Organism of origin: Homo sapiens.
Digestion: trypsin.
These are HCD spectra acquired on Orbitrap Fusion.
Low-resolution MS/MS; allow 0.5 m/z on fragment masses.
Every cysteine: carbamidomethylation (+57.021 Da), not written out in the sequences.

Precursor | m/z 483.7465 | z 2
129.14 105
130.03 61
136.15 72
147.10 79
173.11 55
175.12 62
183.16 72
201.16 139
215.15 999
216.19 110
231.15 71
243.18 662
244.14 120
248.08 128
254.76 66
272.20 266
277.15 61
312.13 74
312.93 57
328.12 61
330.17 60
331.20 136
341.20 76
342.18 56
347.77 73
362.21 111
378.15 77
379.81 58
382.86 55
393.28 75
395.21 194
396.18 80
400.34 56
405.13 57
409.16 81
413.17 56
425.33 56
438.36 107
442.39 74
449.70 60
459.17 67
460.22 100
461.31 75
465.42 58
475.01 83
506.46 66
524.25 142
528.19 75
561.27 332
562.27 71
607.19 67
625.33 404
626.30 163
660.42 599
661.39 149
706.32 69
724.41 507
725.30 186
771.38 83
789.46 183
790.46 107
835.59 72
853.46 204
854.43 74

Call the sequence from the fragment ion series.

The 2+ precursor ion, m/z 483.7465, has neutral mass 965.478 Da.

Reading the y ions from the C-terminus, with water plus a proton (19.018) as the start:
y1 147.10: +128.08 = K/Q
y2 248.08: +100.98 = T
y3 395.21: +147.13 = perhaps F, or M(+15.99)
y4 524.25: +129.04 = E
y5 625.33: +101.08 = T
y6 724.41: +99.08 = V
y7 853.46: +129.05 = E
Last y ion to MH+: 113.03 = L/I

Result: LEVTE<gap 147.13>T(K/Q), incomplete where a mass is shown. Mass does not tell L from I, so L stands for either.

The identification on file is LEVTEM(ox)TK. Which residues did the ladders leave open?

M(ox) weighs 147.035, for the gap of 147.13.
Total: 965.474 Da calculated, 965.478 Da from the precursor.

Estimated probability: 0.99
Labelled peaks: 129.14 y(1)-18 | 147.10 y(1) | 215.15 a(2) | 231.15 y(2)-17 | 243.18 b(2) | 248.08 y(2) | 378.15 y(3)-17 | 395.21 y(3) | 425.33 b(4)-18 | 475.01 parent-18^2 | 524.25 y(4) | 625.33 y(5) | 626.30 y(5) 13C | 706.32 y(6)-18 | 724.41 y(6) | 725.30 y(6) 13C | 853.46 y(7) | 854.43 y(7) 13C